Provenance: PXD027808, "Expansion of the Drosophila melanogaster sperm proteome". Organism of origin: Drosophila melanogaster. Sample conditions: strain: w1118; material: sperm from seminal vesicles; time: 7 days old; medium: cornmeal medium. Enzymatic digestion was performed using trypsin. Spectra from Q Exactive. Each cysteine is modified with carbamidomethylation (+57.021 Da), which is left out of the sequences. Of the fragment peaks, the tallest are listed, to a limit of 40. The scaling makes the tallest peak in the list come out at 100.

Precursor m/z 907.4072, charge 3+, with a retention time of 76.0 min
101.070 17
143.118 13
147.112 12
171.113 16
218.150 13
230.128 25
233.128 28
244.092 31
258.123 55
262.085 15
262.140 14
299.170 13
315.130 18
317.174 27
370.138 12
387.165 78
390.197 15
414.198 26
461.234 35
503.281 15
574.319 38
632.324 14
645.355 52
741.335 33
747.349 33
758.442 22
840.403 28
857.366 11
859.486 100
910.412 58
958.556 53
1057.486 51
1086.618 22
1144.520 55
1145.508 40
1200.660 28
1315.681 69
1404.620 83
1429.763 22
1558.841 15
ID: VAQDPTEVTNM(ox)NPYSFYDELQDK (99%)
Cleavages seen: 15 of 22 | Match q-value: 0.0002 | From protein: Male fertility factor kl5 (kl-5, Q5LJN5) | Observed mass: 2719.200 Da | Order not fixed by the main ion series: V1-A2, P5-E7, T9-N12, P13-Y14
Marked peaks:
imm. Q	101.070
a2	143.118
y1	147.112
b2	171.113
y2	262.140
b3	299.170
int(AQD)	315.130
y3	390.197
b4	414.198
y4	503.281
y5	632.324
b7	741.335
y6	747.349
b8	840.403
y7	910.412
y8	1057.486
y9	1144.520
y19-17^2	1145.508
y11	1404.620
Apparently also in the isolation window: WAEIDNQVTLALNEAK/2 at m/z 907.97, with y2 218.150, b2 258.123, b3 387.165, y4 461.234, y5 574.319, y6 645.355, y7 758.442, y8 859.486, y9 958.556, y10 1086.618, y11 1200.660, y12 1315.681